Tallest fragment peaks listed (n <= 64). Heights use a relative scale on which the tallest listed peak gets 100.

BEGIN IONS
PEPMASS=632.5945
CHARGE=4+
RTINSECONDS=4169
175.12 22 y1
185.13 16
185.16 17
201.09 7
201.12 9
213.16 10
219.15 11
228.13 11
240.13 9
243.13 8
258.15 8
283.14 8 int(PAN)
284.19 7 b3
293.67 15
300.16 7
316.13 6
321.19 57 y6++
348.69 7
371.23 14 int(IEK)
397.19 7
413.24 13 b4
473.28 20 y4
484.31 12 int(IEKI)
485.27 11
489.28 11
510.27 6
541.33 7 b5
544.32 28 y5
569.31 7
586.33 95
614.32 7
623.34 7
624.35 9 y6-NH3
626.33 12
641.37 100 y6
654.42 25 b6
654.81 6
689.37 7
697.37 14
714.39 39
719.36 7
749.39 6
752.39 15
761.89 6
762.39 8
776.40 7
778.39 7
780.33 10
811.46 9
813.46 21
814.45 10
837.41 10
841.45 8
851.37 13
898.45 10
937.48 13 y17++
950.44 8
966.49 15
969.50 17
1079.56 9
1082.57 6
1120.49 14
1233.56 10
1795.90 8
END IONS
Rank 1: AVIEKIPEDDKPSFFGLPANIAR
How sure: strong
Theoretical neutral mass: 2526.3482 Da | Mass error: +0.3 ppm | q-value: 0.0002 | Precursor neutral mass: 2526.349 Da

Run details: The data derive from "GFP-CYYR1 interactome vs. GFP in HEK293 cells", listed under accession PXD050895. Species sampled: Homo sapiens. Experimental condition: strain: HEK293; material: cell lysate; extract: GFP-Trap affinity pull-down. Enzyme: trypsin. MS2 spectra: HCD, acquired on Q Exactive HF-X.